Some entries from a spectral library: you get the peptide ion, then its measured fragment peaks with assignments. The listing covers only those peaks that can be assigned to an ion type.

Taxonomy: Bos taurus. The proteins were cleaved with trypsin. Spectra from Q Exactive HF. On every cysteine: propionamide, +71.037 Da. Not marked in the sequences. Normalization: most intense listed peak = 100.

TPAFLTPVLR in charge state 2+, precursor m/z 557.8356
(86.097, 100) <immonium L/I>|(120.081, 21) <immonium F>|(171.112, 20) <a2>|(175.119, 22) <y1>|(199.107, 14) <b2>|(242.148, 10) <a3>|(270.144, 18) <b3>|(288.201, 17) <y2>
(484.320, 21) <y4>|(549.314, 7) <p-NH3++>|(585.373, 10) <y5>|(698.456, 17) <y6>|(845.517, 21) <y7>|(916.559, 22) <y8>
P(correct): 99%

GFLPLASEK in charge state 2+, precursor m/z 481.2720
(70.066, 33) <immonium P>|(84.045, 8) <immonium E-H2O>|(84.081, 7) <immonium K-NH3>|(86.097, 100) <immonium L/I>|(102.055, 7) <immonium E>|(120.081, 38) <immonium F>|(129.102, 16) <y1-H2O>|(130.086, 6) <y1-NH3>
(147.113, 10) <y1>|(159.077, 4) <int. AS>|(177.102, 25) <a2>|(205.097, 30) <b2>|(322.684, 18) <y6++>|(363.185, 5) <y3>|(434.222, 6) <y4>|(547.305, 6) <y5>
(644.361, 32) <y6>|(757.441, 4) <y7>
P(correct): 99%